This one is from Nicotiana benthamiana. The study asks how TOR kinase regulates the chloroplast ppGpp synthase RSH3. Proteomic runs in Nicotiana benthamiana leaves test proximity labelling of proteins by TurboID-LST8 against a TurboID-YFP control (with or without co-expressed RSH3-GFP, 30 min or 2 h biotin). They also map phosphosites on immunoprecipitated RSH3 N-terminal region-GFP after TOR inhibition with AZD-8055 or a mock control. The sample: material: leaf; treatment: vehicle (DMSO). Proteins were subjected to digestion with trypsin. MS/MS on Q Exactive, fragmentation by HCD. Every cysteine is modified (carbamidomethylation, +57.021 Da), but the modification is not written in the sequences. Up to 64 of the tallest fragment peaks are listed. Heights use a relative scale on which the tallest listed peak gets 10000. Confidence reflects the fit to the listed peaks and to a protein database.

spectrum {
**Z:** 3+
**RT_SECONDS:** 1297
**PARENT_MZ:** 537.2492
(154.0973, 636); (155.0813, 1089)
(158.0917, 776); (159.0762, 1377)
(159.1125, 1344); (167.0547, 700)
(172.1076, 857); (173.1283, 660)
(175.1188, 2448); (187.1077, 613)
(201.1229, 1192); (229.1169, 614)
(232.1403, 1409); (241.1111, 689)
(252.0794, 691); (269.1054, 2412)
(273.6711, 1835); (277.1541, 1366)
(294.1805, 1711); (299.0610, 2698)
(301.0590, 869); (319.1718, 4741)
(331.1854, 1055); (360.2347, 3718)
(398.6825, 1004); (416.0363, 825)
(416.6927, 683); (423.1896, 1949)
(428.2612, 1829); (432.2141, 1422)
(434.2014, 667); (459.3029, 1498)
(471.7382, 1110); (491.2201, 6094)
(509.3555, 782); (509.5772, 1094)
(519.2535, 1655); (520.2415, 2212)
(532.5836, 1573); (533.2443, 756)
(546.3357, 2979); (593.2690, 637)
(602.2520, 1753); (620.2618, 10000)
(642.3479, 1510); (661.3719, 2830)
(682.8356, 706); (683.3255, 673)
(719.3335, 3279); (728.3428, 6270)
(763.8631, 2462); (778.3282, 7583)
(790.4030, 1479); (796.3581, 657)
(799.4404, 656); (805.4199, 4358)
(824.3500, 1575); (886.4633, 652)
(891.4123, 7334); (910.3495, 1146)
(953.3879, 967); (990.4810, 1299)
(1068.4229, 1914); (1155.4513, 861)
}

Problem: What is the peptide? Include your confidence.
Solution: GGMNRFDLVEGDGSR - almost certain

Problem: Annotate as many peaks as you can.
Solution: [(158.0917, "y1-NH3+"), (175.1188, "y1+"), (319.1718, "y3+"), (434.2014, "y4+"), (491.2201, "y5+"), (533.2443, "NRFD internal"), (602.2520, "y6-H2O+"), (620.2618, "y6+"), (682.8356, "y12++"), (719.3335, "y7+"), (778.3282, "b7+"), (891.4123, "b8+"), (990.4810, "b9+")]

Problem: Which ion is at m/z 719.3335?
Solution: m/z 719.3335 is labelled y7+, which refers to the last 7 residues (VEGDGSR), charge 1+.

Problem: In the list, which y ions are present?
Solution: y1, y3, y4, y5, y6, y7 and y12.